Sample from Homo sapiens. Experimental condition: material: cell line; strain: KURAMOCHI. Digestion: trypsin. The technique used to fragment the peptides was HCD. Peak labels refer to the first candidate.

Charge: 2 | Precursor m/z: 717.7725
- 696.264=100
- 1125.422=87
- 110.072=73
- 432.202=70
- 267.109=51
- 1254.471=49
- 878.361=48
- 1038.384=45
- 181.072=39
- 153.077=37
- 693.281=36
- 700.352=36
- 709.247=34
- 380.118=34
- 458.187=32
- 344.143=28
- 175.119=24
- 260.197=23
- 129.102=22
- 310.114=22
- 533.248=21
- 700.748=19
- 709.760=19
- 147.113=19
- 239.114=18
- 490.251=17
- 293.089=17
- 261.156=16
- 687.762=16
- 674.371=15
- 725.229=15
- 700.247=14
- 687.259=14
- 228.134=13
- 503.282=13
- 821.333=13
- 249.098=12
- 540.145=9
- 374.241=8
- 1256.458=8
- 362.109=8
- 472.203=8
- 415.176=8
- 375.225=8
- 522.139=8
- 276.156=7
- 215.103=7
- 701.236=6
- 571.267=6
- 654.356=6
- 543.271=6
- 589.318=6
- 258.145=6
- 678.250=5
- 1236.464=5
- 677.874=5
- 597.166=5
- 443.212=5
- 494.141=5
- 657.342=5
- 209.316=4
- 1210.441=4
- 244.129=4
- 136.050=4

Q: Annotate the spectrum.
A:
| m/z | ion |
|---|---|
| 175.119 | y1 |
| 432.202 | y3 |
| 533.248 | y4 |
| 693.281 | y5 |
| 821.333 | y6 |
| 878.361 | y7 |
| 1038.384 | y8 |
| 1125.422 | y9 |
| 1254.471 | y10 |
| 181.072 | b1 |
| 310.114 | b2 |
| 415.176 | y3-NH3 |
| 1236.464 | y10-H2O |
| 725.229 | b6-NH3 |
| 153.077 | a1 |
| 110.072 | imm(H) |

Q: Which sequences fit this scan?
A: [Carbamyl]-HESC[Carbamidomethyl]GQC[Carbamidomethyl]TPC[Carbamidomethyl]R [99%]

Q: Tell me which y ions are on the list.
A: y1, y3, y4, y5, y6, y7, y8, y9 and y10.

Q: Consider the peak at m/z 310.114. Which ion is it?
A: At m/z 310.114 the ion is b2, which denotes the first 2 residues (HE), charge 1+.

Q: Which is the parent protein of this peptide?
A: NADH dehydrogenase [ubiquinone] flavoprotein 1, mitochondrial (NDUFV1, P49821), residues 376 to 386.

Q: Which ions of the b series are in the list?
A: b1 and b2.